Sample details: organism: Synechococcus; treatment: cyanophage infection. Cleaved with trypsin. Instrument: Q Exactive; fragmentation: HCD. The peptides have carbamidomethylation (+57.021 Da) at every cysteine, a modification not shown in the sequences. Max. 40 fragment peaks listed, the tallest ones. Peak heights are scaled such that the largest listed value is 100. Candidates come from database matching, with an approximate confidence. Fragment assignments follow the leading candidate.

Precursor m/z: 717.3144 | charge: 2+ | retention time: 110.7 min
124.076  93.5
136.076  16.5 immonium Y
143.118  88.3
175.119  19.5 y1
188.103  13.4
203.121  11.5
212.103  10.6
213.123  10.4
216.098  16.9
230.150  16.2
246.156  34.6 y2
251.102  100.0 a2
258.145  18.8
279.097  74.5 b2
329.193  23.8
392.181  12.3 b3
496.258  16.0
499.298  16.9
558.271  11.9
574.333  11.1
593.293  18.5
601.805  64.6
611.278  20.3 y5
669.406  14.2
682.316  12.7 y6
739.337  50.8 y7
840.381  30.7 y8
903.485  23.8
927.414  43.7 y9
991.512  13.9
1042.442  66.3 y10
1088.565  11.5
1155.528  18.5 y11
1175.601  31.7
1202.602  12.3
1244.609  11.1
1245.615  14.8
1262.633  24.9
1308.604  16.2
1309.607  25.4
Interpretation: DYLDSTGAYSDAR
Confidence: confident
PTMs: none | Molecular formula: C60H88N16O25 | Theoretical neutral mass: 1432.6107 Da | Precursor mass error: +2.5 ppm | Explained intensity: 44% | Cleavages seen: 9 of 12 | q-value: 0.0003 | Order taken from the database: D1-Y2, Y9-D11